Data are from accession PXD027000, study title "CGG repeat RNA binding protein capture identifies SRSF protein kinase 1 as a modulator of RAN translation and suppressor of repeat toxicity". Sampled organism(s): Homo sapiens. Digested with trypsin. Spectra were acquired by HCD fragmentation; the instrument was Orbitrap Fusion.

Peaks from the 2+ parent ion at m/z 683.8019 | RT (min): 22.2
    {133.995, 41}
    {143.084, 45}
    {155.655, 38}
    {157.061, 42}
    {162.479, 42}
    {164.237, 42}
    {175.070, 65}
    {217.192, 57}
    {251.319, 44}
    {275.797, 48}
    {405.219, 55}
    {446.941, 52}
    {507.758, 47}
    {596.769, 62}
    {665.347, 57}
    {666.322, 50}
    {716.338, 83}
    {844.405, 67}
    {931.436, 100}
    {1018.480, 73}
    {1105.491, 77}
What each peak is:
ion	m/z
b2-H2O	157.061
b2	175.070
y3	405.219
y11^2	596.769
y6	716.338
y7	844.405
y8	931.436
y9	1018.480
y10	1105.491
Proposed peptides:
  SSSSSSQSSHSYK(+8) (99%)
Modifications: a heavy SILAC label on K13
Calculated mass: 1365.5888 Da
Bonds covered: 7 of 12
Protein's organism: Homo sapiens
Neutral mass: 1365.589 Da
Order not shown by the fragments: S8-H10, S11-K13